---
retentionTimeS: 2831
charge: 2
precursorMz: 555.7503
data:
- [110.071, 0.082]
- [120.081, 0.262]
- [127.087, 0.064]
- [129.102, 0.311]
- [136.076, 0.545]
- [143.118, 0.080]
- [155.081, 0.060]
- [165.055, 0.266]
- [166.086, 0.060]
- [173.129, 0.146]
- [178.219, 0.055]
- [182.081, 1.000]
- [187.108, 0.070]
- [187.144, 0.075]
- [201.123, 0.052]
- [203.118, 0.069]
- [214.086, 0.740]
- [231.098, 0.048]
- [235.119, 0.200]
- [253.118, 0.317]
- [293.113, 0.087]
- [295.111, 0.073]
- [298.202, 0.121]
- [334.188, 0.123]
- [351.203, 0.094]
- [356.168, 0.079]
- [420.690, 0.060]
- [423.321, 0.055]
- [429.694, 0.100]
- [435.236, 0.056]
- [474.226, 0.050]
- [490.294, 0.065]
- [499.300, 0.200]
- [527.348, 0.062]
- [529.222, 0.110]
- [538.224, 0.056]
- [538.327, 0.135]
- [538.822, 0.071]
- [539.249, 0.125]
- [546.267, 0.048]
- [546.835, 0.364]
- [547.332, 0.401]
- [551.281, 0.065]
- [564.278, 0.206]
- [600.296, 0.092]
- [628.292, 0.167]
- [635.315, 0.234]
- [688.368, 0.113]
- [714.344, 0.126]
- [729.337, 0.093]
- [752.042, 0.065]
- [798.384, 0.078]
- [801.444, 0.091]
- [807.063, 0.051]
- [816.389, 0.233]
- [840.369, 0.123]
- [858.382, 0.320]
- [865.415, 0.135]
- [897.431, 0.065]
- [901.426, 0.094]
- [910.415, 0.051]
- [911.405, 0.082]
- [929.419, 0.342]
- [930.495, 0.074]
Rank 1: FM[Oxidation]PHVTEAY (secure, 99%)
Mods: oxidation on M2 | Formula: C51H71N11O15S | Error: +0.8 ppm | Matched intensity: 55% | Backbone bonds with an ion: 6 of 8 | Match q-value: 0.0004 | Source protein: Ubiquitin-like modifier-activating enzyme 7 (UBA7, P41226) | Position in protein: 574-582 | Residues whose order the peaks leave open: F1-M2, P3-H4
Interpreted peaks: y1+ 182.08, imm Y 136.08, b8+ 929.42, b7+ 858.38, y2+ 253.12, imm F 120.08, PHVTEA internal 635.32, y7+ 816.39, PHVTE internal 564.28, PH internal 235.12, b5+ 628.29, VT-CO internal 173.13, b8-CH4SO+ 865.42, PHV internal 334.19, b7-H2O+ 840.37, b4+ 529.22, b7++ 429.69, a8+ 901.43, b6+ 729.34, a5+ 600.30, b8-H2O+ 911.41, imm H 110.07, b6-H2O++ 356.17, y7-H2O+ 798.38, b2+ 295.11, b7-H2O++ 420.69, PHVT internal 435.24, VT internal 201.12, TE internal 231.10

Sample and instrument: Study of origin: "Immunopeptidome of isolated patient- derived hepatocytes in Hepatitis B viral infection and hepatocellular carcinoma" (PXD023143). The analysed material came from Homo sapiens. The sample: extract: HLA-I bound peptides (immunoprecipitation). The peptides went into the measurement without being digested by a protease. Spectra were recorded on Orbitrap Fusion Lumos using HCD fragmentation.